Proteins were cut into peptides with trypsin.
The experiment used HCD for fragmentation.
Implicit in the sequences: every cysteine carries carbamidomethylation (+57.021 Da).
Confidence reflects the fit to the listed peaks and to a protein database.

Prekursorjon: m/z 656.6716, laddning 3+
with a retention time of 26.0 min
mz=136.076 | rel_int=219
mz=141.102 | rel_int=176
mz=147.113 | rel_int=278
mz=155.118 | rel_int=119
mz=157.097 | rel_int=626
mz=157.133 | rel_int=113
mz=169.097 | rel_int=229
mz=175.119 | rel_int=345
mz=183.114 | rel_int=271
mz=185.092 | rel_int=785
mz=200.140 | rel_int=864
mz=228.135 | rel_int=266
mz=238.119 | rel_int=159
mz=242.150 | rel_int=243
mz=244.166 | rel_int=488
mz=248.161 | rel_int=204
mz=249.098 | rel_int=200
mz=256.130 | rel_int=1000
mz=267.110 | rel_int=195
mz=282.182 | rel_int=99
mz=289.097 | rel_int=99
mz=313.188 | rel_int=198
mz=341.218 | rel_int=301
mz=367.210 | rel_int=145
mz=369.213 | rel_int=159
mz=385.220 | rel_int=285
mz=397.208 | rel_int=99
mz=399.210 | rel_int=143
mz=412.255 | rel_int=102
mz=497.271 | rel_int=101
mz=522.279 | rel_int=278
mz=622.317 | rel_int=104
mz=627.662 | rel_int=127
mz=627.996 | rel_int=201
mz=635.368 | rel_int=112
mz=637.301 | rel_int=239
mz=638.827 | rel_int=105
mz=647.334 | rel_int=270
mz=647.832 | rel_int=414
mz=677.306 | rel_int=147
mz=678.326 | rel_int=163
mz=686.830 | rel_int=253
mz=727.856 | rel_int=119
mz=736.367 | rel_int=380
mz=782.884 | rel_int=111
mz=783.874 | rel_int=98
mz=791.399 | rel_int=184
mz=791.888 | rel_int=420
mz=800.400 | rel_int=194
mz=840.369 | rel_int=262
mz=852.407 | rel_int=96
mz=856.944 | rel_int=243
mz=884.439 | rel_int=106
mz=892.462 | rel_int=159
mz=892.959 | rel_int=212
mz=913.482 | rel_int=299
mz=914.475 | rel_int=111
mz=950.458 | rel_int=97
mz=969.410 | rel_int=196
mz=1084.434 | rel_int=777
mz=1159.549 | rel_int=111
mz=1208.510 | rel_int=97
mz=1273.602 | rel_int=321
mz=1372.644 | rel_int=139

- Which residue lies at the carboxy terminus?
  The residue is lysine (K).

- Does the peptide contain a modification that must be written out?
  No, none to report.

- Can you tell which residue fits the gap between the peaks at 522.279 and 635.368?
  Spacing 113.089 -> leucine or isoleucine (L/I), residue mass 113.084.

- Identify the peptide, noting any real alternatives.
  SPALQVVNEEEHLHHTK
Posterior probability: 0.99

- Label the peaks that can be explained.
  147.11,y_1 +K
248.16,y_2 +T
385.22,y_3 +H
522.28,y_4 +H
635.37,y_5 +L
1159.55,y_9
1273.60,y_10 +N
637.30,y_10^2
686.83,y_11^2 +V
736.37,y_12^2 +V
800.40,y_13^2 +Q
856.94,y_14^2 +L
892.46,y_15^2 +A
627.66,y_16^3 +P
185.09,b_2 +SP
256.13,b_3 +A
369.21,b_4 +L
497.27,b_5 +Q
367.21,y_3-H2O
884.44,y_7-NH3
678.33,y_11-NH3^2
727.86,y_12-NH3^2
791.40,y_13-H2O^2
791.89,y_13-NH3^2
238.12,b_3-H2O
783.87,b_14-NH3^2
852.41,b_15-NH3^2
157.10,a_2
228.14,a_3
341.22,a_4
141.10,int PA-CO
169.10,int PA
242.15,int LQ
249.10,int EH-H2O
267.11,int EH
282.18,int PAL
313.19,int ALQ
412.26,int ALQV
628.00,y_16^3 isotope
892.96,y_15^2 isotope